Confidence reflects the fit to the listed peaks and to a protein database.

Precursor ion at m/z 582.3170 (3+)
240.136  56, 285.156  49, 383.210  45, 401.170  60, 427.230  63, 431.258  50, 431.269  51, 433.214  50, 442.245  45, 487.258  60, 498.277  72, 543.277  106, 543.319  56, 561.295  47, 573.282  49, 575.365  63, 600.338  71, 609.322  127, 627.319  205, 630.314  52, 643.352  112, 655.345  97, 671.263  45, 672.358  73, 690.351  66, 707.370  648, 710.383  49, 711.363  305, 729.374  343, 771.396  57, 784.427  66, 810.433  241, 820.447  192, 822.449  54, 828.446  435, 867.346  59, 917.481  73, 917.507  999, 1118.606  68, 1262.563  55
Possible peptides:
1. GVEDKVTVPLFEGVQK (prob. 90%)
Modifications: none
Calculated monoisotopic mass: 1743.9407 Da
Explained intensity: 66%
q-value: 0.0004
Peptide ends: one end was not made by the enzyme
Peaks accounted for: 917.507 [y8], 707.370 [y6], 828.446 [b8], 729.374 [b7], 711.363 [b7-H2O], 810.433 [b8-H2O], 820.447 [y7], 543.277 [y5-NH3], 600.338 [y11-NH3 2+], 690.351 [y6-NH3], 401.170 [b4], 431.258 [y4], 285.156 [internal GVQ]

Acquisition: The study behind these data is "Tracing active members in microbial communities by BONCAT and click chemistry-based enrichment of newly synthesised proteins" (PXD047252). Species in the dataset: Saccharomyces cerevisiae and Escherichia coli str. K-12 substr. W3110. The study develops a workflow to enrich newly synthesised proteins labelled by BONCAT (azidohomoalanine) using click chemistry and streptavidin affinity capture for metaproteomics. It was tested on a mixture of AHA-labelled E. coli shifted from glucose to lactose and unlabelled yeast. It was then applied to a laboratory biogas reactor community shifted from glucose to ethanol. Ball-mill lysis, acetone or methanol/chloroform protein extraction, click-chemistry biotin tagging, enrichment on amino acid-blocked streptavidin beads with DTT elution, FASP tryptic digestion; nanoLC timsTOF Pro in PASEF mode. Sample conditions: extract: newly synthesised protein eluate (amino acid-blocked streptavidin beads). Digestion protease: trypsin. Instrument used: Bruker Daltonics timsTOF series.